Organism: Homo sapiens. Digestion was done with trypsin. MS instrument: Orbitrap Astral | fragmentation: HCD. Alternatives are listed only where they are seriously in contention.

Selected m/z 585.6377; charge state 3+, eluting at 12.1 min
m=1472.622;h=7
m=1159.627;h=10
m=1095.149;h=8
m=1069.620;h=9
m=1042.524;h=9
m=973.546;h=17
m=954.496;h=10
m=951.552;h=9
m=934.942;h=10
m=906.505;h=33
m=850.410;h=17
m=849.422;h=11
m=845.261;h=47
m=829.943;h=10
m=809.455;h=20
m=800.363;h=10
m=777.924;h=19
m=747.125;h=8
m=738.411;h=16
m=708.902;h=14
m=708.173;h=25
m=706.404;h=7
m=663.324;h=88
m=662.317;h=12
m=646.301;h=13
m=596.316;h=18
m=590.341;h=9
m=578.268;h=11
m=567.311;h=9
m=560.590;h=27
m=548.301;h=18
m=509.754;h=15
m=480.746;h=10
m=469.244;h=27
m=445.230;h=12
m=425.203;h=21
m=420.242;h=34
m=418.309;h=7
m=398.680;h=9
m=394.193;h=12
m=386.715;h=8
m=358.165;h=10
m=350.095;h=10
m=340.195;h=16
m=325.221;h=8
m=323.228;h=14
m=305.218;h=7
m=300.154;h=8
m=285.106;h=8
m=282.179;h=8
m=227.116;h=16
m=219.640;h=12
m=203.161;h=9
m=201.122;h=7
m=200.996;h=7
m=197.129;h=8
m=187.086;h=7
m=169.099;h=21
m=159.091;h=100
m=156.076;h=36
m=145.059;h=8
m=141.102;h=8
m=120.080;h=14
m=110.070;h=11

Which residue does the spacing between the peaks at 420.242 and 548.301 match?
Here the gap is 128.059, a match for glutamine (Q) with its residue mass of 128.059.

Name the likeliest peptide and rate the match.
(tmtpro)-DQDWPALAVDLAH
Est. probability: 99%

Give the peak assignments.
y1 156.076, y2 227.116, y3 340.195, y7 738.411, y8 809.455, y9 906.505, b1 420.242, b2 548.301, b3 663.324, b4 849.422, b3-NH3 646.301, int(PAL) 282.179, int(DLA) 300.154, int(PALAVD) 567.311, imm. H 110.070, imm. W 159.091

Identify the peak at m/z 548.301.
The m/z 548.301 peak is b2, meaning the first 2 residues (DQ), charge 1+.

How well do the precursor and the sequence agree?
Calc. m/z 585.6393, error -2.7 ppm.

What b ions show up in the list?
b1, b2, b3 and b4.

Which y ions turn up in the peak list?
y1, y2, y3, y7, y8 and y9.